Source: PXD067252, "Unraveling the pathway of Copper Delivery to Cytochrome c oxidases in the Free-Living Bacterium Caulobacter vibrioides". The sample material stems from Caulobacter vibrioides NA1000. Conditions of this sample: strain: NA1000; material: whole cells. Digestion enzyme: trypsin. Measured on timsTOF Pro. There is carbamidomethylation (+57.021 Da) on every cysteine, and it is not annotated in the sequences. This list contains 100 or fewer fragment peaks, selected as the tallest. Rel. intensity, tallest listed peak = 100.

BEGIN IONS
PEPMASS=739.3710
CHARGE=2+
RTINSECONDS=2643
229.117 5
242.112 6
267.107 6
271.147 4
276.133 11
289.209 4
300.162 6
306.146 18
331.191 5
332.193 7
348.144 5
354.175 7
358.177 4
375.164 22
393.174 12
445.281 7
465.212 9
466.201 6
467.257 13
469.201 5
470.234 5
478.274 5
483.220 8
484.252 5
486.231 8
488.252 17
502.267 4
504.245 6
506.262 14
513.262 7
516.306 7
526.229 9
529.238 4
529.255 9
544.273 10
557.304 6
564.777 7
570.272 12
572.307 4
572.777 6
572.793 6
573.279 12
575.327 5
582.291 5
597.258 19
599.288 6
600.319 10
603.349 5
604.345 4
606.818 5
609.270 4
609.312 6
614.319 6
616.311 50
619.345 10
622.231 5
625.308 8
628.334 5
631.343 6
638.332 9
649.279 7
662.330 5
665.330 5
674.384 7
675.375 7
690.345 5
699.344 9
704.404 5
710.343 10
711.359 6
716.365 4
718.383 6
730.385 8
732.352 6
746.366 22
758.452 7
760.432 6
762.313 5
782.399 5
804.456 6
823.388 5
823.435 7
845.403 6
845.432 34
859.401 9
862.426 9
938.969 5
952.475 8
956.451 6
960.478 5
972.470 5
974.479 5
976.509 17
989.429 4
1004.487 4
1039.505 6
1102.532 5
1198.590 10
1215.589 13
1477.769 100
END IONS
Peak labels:
  306.146 b3
  354.175 int(PQGA)
  375.164 b4-H2O
  393.174 b4
  467.257 int(PQGAI)
  469.201 int(NEPQ)
  488.252 b5-H2O
  506.262 b5
  599.288 y6-NH3
  616.311 y6
  619.345 b6
  716.365 b7-NH3
  845.403 b8-NH3
  859.401 y8
  862.426 b8
  972.470 y9
  1198.590 b12-NH3
  1215.589 b12
Top hit: SFASIINEPQGAIM (confidence 90%)
Modified residues: none
Precursor error: -0.6 ppm
Matched intensity: 26%
Cleavages seen: 6 of 13
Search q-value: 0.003